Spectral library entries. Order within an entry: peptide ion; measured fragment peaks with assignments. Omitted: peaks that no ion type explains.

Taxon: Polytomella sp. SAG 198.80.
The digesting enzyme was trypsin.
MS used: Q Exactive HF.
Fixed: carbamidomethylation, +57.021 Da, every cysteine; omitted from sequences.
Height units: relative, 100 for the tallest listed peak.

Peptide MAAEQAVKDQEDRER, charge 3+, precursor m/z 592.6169
-----
'102.056': 3 <Imm-E>
'175.091': 4 <a2+>
'175.119': 7 <y1+>
'203.085': 4 <b2+>
'329.148': 3 <int AEQ>
'416.698': 4 <y6++>
'460.261': 5 <y3+>
'623.313': 25 <y10++>
'687.338': 10 <y11++>
'742.859': 16 <y12-H2O++>
'787.380': 100 <y13++>
'822.903': 66 <y14++>
-----
Reliability: firm

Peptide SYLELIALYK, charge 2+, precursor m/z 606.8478
-----
'102.055': 2 <Imm-E>
'129.102': 12 <y1-H2O+>
'130.086': 7 <y1-NH3+>
'136.075': 40 <Imm-Y>
'147.112': 13 <y1+>
'223.107': 100 <a2+>
'251.102': 39 <b2+>
'298.212': 18 <int LIA>
'356.216': 18 <int LEL>
'423.261': 17 <y3+>
'427.255': 14 <int ELIA>
'494.297': 33 <y4+>
'720.458': 47 <y6+>
'849.500': 55 <y7+>
'962.585': 66 <y8+>
-----
Reliability: firm